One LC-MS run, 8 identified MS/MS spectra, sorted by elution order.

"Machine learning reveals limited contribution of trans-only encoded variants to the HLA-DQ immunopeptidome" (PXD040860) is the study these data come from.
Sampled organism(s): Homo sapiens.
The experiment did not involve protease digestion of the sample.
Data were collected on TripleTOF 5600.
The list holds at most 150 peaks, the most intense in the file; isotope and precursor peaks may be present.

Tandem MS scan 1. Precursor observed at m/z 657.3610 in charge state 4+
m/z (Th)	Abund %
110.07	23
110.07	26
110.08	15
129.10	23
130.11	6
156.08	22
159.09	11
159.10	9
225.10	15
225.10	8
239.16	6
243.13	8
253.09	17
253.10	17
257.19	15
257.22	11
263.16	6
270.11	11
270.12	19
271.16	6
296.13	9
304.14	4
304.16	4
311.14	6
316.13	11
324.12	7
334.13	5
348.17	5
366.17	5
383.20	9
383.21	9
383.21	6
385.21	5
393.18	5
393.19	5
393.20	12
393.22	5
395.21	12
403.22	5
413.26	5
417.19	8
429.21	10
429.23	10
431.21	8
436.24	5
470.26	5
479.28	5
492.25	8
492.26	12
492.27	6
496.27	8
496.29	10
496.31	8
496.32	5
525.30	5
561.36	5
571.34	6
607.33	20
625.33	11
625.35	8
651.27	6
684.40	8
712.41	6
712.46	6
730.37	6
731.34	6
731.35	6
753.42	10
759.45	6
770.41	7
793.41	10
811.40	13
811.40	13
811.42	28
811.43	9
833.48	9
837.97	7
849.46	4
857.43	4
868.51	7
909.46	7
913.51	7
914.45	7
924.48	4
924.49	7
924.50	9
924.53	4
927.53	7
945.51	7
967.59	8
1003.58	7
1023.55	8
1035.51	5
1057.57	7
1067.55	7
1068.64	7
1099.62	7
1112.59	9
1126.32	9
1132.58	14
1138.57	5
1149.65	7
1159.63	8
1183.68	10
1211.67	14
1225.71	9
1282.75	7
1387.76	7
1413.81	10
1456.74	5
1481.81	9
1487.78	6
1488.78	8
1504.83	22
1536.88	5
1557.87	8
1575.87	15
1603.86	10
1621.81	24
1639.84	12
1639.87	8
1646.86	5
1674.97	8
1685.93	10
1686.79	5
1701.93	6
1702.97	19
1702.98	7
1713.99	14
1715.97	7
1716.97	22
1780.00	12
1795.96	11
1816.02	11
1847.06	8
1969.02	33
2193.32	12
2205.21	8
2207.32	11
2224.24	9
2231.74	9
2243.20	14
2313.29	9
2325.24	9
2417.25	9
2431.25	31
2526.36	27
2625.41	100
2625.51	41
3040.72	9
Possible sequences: {"VPSHAVVARTVGGKEDVIWELLNH": 0.90}
Peak labels:
mz,ion
110.07,immonium H
156.08,y1
159.10,immonium W
253.09,y2-NH3
270.12,y2
304.16,y5-H2O++
383.21,y3
393.19,int PSHA
395.21,int SHAV
470.26,int ELLN
492.25,b5
492.26,int PSHAV
496.29,y4
607.33,y5-H2O
625.33,y5
793.41,y6-H2O
811.42,y6
924.49,y16-H2O++
924.50,y7
1023.55,y8
1057.57,b20-NH3++
1138.57,y9
1575.87,a16
1603.86,b16
1685.93,b17-NH3
1816.02,b18
2325.24,y21-H2O

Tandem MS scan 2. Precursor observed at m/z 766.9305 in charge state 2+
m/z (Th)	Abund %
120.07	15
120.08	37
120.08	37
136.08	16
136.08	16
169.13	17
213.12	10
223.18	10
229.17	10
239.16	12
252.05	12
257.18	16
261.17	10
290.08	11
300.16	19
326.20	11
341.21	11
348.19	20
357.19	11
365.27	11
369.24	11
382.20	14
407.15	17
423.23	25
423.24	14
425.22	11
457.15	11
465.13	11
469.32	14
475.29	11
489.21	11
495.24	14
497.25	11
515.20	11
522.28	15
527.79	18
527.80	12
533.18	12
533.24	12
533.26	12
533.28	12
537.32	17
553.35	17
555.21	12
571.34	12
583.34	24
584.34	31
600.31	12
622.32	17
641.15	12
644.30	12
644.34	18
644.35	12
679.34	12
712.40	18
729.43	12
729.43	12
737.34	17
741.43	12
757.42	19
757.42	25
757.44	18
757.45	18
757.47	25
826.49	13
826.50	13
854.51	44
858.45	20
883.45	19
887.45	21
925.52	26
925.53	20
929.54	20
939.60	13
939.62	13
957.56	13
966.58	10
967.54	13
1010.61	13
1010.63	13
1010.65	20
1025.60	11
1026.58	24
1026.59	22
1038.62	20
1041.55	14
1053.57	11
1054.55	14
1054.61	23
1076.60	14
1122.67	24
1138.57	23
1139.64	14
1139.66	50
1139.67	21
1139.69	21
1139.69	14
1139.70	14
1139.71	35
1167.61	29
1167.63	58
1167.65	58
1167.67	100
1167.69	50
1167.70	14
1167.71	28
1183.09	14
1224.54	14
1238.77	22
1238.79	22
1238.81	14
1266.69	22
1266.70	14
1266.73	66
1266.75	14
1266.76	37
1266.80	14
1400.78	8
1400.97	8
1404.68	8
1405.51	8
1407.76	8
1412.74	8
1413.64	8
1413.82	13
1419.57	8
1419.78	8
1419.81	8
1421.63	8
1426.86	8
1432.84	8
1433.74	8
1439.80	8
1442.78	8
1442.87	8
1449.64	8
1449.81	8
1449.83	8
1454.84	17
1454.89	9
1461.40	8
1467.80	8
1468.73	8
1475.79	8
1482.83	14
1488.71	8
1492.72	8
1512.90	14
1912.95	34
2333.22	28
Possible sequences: {"IPVSRGFPIAEVFT": 0.99}
Peak labels:
mz,ion
120.08,immonium F
348.19,y3-H2O
475.29,b9-H2O++
495.24,y4
553.35,b5
584.34,b11++
679.34,y6
729.43,a7
757.44,b7
826.50,a8
854.51,b8
967.54,b9
1010.63,a10
1038.62,b10
1139.66,a11
1167.65,b11
1266.73,b12
1413.82,b13
1419.78,y13

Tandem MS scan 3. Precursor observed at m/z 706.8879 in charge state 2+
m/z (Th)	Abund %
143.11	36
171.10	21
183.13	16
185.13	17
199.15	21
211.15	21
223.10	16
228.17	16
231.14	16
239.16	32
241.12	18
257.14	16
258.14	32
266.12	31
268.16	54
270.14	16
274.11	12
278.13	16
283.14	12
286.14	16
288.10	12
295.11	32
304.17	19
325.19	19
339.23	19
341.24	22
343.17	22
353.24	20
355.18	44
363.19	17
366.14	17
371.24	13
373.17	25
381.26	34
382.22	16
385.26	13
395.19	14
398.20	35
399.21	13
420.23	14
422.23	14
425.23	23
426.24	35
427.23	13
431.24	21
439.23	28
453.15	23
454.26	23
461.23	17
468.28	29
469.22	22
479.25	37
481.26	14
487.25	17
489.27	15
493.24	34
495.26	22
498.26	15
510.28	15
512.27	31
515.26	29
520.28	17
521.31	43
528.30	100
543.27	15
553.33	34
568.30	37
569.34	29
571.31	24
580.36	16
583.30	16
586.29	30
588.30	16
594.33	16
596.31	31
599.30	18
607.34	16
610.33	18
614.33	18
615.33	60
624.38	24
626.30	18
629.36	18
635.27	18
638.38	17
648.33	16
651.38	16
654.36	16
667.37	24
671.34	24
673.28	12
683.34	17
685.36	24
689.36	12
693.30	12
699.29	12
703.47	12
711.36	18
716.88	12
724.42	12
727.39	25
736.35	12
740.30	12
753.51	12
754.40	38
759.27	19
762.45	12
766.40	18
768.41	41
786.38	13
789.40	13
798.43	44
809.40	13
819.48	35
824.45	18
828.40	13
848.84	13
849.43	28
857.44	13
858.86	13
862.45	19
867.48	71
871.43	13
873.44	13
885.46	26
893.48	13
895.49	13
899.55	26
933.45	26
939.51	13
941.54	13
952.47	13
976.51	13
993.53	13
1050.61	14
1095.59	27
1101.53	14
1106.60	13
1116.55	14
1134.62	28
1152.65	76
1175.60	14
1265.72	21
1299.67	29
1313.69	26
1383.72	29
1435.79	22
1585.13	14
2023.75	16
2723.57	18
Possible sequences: {"VGESVAAALSPLGIE": 0.99}
Peak labels:
mz,ion
258.14,a3
268.16,int PLG
286.14,b3
373.17,b4
431.24,y4
510.28,y5-H2O
528.30,y5
543.27,b6
596.31,b7-H2O
614.33,b7
615.33,y6
685.36,b8
798.43,b9
867.48,b10-H2O
885.46,b10
941.54,y10
1095.59,b12
1134.62,b13-H2O
1152.65,b13
1265.72,b14
1313.69,y14

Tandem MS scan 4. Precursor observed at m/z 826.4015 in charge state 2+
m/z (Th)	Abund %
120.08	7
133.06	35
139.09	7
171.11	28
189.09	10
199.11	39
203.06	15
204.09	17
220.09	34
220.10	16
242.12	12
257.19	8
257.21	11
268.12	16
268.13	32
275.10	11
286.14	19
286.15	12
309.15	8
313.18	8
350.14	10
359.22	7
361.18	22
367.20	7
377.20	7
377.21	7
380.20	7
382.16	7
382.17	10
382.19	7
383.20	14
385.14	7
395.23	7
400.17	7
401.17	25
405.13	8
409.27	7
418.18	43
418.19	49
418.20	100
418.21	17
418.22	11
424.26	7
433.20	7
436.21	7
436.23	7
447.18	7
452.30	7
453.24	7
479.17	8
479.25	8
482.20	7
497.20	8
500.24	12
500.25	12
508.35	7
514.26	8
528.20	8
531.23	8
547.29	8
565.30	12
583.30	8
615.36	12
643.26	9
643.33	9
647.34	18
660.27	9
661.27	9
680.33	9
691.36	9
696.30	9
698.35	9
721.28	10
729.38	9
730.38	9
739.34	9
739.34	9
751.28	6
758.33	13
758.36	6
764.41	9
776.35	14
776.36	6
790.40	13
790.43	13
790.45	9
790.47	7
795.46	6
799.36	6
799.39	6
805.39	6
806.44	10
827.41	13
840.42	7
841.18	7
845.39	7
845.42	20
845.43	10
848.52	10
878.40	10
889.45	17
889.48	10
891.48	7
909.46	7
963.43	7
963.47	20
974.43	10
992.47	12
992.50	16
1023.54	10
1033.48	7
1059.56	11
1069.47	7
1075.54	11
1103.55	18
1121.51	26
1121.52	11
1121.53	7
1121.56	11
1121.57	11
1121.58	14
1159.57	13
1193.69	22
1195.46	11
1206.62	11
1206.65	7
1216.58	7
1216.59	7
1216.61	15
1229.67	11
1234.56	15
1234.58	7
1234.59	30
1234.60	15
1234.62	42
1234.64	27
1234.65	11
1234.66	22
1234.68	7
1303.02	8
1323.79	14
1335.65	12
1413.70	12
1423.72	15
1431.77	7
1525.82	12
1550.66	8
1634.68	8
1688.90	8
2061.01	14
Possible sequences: {"FPTPSISDFEIPTSN": 0.99}
Peak labels:
mz,ion
120.08,a1
133.06,y1
203.06,y2-NH3
220.10,y2
400.17,y4-H2O
401.17,y4-NH3
418.19,y4
514.26,y5-NH3
615.36,a6
643.33,b6
845.42,b8
974.43,b9-H2O
992.47,b9
1103.55,b10-H2O
1121.52,b10
1216.61,b11-H2O
1234.60,b11

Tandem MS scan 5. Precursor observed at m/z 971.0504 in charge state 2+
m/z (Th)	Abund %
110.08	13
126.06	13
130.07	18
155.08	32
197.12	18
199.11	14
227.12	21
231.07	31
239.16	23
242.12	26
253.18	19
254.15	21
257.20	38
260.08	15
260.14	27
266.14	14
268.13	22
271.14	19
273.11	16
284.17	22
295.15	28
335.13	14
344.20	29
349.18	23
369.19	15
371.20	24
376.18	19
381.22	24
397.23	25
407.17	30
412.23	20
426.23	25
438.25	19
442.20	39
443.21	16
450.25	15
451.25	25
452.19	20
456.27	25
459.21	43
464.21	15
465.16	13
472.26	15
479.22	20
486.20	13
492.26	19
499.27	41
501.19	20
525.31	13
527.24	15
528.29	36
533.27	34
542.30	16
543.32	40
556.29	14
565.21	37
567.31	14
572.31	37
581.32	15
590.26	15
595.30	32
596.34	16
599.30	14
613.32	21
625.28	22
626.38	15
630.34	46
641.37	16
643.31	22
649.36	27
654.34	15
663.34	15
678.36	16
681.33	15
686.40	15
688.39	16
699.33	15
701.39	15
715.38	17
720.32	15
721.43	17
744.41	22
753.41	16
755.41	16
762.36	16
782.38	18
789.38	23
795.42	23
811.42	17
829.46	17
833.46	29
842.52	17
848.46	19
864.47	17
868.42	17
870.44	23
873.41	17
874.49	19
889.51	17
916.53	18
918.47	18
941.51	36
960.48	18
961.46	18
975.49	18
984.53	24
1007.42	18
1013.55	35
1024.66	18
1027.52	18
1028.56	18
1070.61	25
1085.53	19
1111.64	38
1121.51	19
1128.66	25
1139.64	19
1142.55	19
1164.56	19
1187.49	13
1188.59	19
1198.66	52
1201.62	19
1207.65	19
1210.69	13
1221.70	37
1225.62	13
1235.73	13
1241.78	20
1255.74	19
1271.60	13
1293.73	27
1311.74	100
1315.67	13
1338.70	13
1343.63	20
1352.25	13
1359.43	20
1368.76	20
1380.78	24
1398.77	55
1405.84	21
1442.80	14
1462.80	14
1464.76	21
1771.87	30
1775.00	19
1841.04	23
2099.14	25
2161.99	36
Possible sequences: {"GPSPVFDIKAVSISPTNVI": 0.99}
Peak labels:
mz,ion
155.08,b2
242.12,b3
344.20,int PVF
381.22,int PSPV
412.23,int PTNV
438.25,b5
525.31,y5-H2O
528.29,int PSPVF
543.32,y5
567.31,b6-H2O
572.31,int PVFDI
613.32,y6-NH3
630.34,y6
643.31,int PSPVFD
795.42,b8-H2O
941.51,b9
1111.64,b11
1128.66,y11
1198.66,b12
1241.78,y12
1293.73,b13-H2O
1311.74,b13
1380.78,b14-H2O
1398.77,b14

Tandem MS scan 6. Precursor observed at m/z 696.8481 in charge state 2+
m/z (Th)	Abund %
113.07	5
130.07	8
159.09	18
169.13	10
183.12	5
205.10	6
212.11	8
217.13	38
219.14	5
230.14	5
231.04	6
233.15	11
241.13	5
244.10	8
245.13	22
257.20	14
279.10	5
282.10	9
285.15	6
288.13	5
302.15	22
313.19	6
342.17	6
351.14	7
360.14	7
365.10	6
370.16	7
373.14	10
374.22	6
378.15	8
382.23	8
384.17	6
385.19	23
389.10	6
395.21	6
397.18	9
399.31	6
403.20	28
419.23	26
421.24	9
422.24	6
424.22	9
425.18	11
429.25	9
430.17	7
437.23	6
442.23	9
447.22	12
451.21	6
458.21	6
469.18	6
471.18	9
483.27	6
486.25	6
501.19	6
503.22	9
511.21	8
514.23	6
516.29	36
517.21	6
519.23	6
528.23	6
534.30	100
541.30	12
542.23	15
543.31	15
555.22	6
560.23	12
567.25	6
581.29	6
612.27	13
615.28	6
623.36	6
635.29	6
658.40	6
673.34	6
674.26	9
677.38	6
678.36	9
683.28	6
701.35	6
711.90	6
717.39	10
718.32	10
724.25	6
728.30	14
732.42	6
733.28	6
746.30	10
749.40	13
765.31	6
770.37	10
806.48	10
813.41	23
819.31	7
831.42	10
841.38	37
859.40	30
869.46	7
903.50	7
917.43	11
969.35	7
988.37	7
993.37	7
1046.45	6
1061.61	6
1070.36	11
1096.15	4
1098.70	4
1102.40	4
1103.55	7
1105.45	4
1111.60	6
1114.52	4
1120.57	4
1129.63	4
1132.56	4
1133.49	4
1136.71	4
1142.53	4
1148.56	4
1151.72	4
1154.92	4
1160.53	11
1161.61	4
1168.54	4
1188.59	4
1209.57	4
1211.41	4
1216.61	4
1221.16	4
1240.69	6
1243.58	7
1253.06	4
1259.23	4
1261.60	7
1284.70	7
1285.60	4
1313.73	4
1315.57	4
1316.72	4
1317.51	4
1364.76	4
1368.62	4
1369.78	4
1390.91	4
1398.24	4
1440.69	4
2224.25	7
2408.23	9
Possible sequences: {"WGEGSSAAIPFGTL": 0.99}
Peak labels:
mz,ion
159.09,a1
233.15,y2
244.10,int GEG
302.15,int PFG
373.14,b3
403.20,int PFGT
419.23,y4-H2O
429.25,int AIPF
430.17,b4
437.23,y4
516.29,y5-H2O
517.21,b5
534.30,y5
718.32,a8
728.30,b8-H2O
746.30,b8
841.38,b9-H2O
859.40,b9
1103.55,b11
1132.56,a12
1142.53,b12-H2O
1160.53,b12
1188.59,y13-H2O
1243.58,b13-H2O
1261.60,b13

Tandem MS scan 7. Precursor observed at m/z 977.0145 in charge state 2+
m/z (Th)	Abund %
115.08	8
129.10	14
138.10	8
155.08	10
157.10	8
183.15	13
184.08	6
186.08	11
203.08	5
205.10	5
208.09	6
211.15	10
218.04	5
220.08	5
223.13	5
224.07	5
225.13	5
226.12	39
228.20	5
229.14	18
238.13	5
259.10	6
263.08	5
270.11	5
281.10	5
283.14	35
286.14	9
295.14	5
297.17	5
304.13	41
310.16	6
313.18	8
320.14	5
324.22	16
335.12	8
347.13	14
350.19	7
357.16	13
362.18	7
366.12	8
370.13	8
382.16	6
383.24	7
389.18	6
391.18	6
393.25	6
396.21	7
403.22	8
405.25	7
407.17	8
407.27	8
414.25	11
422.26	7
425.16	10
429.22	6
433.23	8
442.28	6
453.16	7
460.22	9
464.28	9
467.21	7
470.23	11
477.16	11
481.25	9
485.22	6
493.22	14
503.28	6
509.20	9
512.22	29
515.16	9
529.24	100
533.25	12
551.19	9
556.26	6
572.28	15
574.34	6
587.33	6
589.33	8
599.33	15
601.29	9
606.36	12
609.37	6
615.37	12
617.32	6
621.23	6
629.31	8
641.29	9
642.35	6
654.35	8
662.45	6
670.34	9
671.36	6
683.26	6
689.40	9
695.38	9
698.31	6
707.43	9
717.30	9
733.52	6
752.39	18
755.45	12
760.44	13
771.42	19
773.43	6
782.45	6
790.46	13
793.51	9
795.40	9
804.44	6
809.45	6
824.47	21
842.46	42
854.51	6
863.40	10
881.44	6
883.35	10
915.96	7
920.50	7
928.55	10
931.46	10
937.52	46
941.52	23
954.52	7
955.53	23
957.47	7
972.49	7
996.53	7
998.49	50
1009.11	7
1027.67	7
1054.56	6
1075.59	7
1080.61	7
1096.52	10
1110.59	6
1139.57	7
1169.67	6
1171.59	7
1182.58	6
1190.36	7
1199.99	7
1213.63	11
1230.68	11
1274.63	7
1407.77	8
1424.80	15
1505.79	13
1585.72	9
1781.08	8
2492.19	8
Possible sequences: {"ATPLLM[Oxidation]QALPMGALPQGPM": 0.90}
Peak labels:
mz,ion
155.08,b2-H2O
283.14,int PQG
304.13,y3
357.16,int PMGA
383.24,b4
460.22,int LM[Oxidation]QA
512.22,y5-NH3
529.24,y5
599.33,int PLLM[Oxidation]Q
642.35,y6
771.42,b7
824.47,b8-H2O
842.46,b8
937.52,b9-H2O
955.53,b9
998.49,y10
1182.58,y12
1407.77,b14-NH3
1424.80,b14

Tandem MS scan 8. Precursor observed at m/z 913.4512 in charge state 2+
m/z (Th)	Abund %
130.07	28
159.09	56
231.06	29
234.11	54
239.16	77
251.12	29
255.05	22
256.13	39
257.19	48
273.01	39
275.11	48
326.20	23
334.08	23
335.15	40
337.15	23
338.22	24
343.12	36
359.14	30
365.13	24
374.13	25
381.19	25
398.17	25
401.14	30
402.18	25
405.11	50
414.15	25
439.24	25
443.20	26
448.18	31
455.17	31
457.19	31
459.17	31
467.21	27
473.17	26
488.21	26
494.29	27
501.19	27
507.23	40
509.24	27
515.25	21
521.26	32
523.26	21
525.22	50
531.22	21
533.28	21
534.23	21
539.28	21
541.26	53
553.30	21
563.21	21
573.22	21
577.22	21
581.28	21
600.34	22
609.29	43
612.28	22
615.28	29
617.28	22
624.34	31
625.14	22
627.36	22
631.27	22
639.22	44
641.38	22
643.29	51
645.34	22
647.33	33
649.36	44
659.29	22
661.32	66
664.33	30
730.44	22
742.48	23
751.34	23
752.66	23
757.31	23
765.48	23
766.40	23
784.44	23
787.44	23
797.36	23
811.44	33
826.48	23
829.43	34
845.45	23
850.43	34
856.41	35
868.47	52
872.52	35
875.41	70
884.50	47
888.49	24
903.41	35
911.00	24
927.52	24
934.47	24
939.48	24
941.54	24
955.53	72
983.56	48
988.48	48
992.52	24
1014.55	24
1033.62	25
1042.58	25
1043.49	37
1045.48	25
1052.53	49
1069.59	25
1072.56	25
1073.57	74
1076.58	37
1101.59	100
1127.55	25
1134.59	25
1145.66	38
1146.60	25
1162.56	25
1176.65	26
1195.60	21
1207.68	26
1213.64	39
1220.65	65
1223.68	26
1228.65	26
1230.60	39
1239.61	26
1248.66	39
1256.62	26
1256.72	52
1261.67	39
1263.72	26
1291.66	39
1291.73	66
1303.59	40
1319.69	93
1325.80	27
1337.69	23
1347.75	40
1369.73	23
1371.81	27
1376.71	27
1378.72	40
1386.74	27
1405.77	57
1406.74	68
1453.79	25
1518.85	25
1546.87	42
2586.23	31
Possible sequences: {"DGFQPSRSIIFASWSAG": 0.99}
Peak labels:
mz,ion
159.09,immonium W
234.11,y3
402.18,y4-H2O
448.18,b4
507.23,y5
875.41,b8
988.48,b9
1073.57,a10
1101.59,b10
1176.65,y11-H2O
1220.65,a11
1248.66,b11
1319.69,b12
1378.72,y13
1406.74,b13